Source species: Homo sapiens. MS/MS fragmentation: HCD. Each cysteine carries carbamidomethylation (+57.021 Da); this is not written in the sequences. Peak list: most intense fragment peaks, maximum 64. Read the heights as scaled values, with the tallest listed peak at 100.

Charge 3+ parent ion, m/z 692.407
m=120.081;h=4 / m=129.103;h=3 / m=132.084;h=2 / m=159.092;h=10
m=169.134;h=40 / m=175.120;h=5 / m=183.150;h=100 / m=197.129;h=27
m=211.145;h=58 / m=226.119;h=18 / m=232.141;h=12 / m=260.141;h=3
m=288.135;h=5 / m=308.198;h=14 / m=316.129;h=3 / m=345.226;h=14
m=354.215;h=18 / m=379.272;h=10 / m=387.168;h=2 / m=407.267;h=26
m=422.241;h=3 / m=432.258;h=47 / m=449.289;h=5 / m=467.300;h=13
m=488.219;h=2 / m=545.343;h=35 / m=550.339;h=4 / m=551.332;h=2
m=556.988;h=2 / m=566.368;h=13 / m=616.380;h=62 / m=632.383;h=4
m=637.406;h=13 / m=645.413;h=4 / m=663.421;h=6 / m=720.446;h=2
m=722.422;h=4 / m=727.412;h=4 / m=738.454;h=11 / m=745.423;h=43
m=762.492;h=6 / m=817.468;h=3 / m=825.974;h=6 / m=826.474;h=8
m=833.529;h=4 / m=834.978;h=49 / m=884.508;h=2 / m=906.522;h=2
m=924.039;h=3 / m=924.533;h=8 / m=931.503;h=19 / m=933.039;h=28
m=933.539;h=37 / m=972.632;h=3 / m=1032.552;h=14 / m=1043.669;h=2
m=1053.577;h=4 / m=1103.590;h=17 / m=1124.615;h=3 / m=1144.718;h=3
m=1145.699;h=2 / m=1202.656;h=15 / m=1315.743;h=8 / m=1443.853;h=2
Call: PLPVPQKIVATWEAISLGR (firm)
Modifications: none
Theoretical neutral mass: 2074.1939 Da
Share of listed intensity explained: 93%
Source protein: Acyl-coenzyme A synthetase ACSM5, mitochondrial (ACSM5, Q6NUN0)
Observed mass: 2074.199 Da
Ions assigned:
m/z 159.09: Imm-W
m/z 169.13: internal PV-28
m/z 175.12: y1
m/z 183.15: a2
m/z 197.13: internal PV
m/z 211.15: b2
m/z 226.12: internal PQ
m/z 232.14: y2
m/z 260.14: internal TW-28
m/z 288.14: internal TW
m/z 308.20: b3
m/z 316.13: internal WE
m/z 345.23: y3
m/z 354.22: internal PQK
m/z 379.27: a4
m/z 387.17: internal WEA
m/z 407.27: b4
m/z 422.24: internal PVPQ
m/z 432.26: y4
m/z 467.30: internal PQKI
m/z 488.22: internal ATWE
m/z 545.34: y5
m/z 550.34: internal PVPQK
m/z 566.37: internal PQKIV
m/z 616.38: y6
m/z 632.38: b6
m/z 637.41: internal PQKIVA
m/z 663.42: internal PVPQKI
m/z 722.42: y13(2+)
m/z 727.41: y7-18
m/z 745.42: y7
m/z 825.97: y15-18(2+)
m/z 826.47: y15-18(2+) 13C
m/z 834.98: y15(2+)
m/z 884.51: y16(2+)
m/z 924.04: y17-18(2+)
m/z 924.53: y17-17(2+)
m/z 931.50: y8
m/z 933.04: y17(2+)
m/z 933.54: y17(2+) 13C
m/z 972.63: b9
m/z 1032.55: y9
m/z 1043.67: b10
m/z 1103.59: y10
m/z 1144.72: b11
m/z 1202.66: y11
m/z 1315.74: y12